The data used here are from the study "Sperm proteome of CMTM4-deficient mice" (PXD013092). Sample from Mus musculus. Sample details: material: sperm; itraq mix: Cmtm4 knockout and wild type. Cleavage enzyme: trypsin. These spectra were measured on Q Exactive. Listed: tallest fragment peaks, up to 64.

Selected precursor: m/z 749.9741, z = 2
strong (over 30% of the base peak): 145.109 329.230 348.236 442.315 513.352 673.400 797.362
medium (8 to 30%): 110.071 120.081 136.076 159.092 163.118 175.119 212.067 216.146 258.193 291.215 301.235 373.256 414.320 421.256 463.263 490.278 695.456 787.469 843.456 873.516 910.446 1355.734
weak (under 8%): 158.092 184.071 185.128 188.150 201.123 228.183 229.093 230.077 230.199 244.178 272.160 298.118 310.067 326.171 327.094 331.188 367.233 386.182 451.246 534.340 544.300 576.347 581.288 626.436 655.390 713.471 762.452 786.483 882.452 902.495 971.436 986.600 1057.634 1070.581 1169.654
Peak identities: 291.215 y1 +K[+144.1021], 348.236 y2 +G, 463.263 y3 +D, 576.347 y4 +L, 673.400 y5 +P, 786.483 y6 +I, 873.516 y7 +S, 986.600 y8 +I, 1057.634 y9 +A, 216.146 b1 +[+144.1021]-A, 329.230 b2 +L, 442.315 b3 +I, 513.352 b4 +A, 626.436 b5 +I, 713.471 b6 +S, 655.390 y5-H2O, 695.456 b6-H2O, 188.150 a1, 301.235 a2, 414.320 a3, 185.128 internal IA, 201.123 internal IS, 272.160 internal AIS, 326.171 internal PLD, 145.109 intact tag
ID: [+144.1021]-ALIAISIPLDGK[+144.1021] (99%)
Molecular formula: C64[13C]6H123N15[15N]2O18
Monoisotopic mass: 1497.9374 Da
Mass error: -2.5 ppm
Protein: Radial spoke head 14 homolog (Rsph14, Q9D3W1)
Position in protein: 211-222
Taxon: Mus musculus
Stretches of unproven order: none